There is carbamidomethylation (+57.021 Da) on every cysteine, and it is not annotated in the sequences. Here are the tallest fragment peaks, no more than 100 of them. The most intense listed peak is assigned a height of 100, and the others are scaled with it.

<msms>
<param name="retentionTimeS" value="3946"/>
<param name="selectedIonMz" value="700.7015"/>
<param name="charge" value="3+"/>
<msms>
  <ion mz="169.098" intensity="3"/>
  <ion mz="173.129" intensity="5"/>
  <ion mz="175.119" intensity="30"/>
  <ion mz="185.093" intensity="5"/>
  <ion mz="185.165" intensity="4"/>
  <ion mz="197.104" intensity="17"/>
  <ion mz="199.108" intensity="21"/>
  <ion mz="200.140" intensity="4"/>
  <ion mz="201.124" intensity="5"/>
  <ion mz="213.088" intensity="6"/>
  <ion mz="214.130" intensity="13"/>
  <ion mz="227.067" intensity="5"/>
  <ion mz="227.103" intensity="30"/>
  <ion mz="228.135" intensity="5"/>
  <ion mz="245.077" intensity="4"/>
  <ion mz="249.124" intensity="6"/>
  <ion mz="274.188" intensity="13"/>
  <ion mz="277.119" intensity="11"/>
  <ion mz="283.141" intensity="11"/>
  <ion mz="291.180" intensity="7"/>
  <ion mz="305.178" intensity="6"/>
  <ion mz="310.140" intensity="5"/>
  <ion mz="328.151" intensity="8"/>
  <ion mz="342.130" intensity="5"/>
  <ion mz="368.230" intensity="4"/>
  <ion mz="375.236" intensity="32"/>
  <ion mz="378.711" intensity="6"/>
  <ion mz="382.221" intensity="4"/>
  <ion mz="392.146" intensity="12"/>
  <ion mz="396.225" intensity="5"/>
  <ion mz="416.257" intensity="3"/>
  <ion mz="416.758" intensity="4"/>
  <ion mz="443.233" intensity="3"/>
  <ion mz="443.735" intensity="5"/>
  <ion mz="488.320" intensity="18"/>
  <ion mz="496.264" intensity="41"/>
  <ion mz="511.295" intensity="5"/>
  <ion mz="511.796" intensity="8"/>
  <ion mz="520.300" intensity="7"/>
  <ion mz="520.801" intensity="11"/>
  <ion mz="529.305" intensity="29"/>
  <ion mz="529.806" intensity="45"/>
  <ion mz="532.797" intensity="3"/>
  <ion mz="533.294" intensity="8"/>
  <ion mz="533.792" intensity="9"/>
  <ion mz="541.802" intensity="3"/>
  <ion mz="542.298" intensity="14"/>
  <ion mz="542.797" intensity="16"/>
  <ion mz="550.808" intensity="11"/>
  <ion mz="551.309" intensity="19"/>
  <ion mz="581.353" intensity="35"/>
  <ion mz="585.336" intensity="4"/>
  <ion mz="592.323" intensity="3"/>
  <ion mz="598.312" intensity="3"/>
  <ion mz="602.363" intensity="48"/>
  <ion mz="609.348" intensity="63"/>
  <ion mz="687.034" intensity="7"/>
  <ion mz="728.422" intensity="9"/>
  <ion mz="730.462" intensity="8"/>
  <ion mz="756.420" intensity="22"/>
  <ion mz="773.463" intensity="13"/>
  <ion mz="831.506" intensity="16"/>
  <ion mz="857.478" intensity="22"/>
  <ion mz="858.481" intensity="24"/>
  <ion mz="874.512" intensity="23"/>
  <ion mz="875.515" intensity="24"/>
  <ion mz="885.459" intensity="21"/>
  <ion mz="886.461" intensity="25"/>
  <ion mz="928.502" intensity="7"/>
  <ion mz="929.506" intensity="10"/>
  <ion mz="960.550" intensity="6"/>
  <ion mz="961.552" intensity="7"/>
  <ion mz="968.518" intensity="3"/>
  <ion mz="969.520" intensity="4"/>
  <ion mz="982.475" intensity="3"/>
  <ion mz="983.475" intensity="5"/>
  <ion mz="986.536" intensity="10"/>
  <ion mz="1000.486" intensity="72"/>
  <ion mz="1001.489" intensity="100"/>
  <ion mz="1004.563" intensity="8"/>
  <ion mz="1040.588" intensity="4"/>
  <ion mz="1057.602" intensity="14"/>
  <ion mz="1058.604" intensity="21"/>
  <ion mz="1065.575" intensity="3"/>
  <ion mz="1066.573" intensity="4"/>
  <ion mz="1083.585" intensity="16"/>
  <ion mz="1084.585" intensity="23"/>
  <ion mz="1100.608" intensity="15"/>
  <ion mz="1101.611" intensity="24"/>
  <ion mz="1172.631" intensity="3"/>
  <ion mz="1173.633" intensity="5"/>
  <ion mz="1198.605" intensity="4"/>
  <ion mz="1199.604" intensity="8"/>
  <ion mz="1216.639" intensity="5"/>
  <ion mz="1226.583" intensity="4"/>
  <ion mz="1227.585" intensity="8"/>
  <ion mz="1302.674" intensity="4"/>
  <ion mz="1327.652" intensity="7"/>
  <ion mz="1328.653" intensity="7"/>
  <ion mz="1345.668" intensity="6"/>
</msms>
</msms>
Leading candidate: GRPANIFEDPETK[Carbamyl]NLTVR, 0.90
Modifications: carbamylation on K13
Chemical formula: C90H146N28O30
Calculated monoisotopic mass: 2099.0760 Da
Share of listed intensity explained: 63%
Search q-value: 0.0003
Precursor neutral mass: 2099.083 Da
Identified fragments: 169.098 is PA internal | 173.129 is TV-CO internal | 175.119 is y1 | 185.093 is DP-CO internal | 197.104 is b2-NH3 | 199.108 is PE-CO internal | 200.140 is NI-CO internal | 201.124 is TV internal | 213.088 is DP internal | 214.130 is b2 | 227.067 is ED-H2O internal | 227.103 is PE internal | 228.135 is NI internal | 245.077 is ED internal | 249.124 is FE-CO internal | 274.188 is y2 | 277.119 is FE internal | 283.141 is PAN internal | 305.178 is b6++ | 310.140 is PET-H2O internal | 328.151 is PET internal | 342.130 is EDP internal | 375.236 is y3 | 378.711 is b7++ | 382.221 is b4 | 392.146 is FED internal | 396.225 is PANI internal | 443.233 is b8++ | 488.320 is y4 | 496.264 is b5 | 541.802 is y9-H2O++ | 542.298 is y9-NH3++ | 542.797 is y9-NH3++ isotope | 550.808 is y9++ | 581.353 is a6 | 585.336 is y5-NH3 | 592.323 is b6-NH3 | 602.363 is y5 | 609.348 is b6 | 728.422 is a7 | 756.420 is b7 | 773.463 is y6 | 857.478 is y7-NH3 | 858.481 is y7-NH3 isotope | 874.512 is y7 | 875.515 is y7 isotope | 885.459 is b8 | 886.461 is y15-H2O++ | 982.475 is b9-H2O | 986.536 is y8-NH3 | 1000.486 is b9 | 1083.585 is y9-NH3 | 1100.608 is y9 | 1198.605 is y10-NH3 | 1226.583 is b11

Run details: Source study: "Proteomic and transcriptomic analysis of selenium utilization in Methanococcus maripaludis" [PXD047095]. organism=Methanococcus maripaludis. Sample details: strain: JJ (DSM 2067); genome: CP026606; material: cells; medium: McSe medium. Proteolytic enzyme: trypsin. The peptide ions were fragmented by HCD; the mass spectrometer was Q Exactive.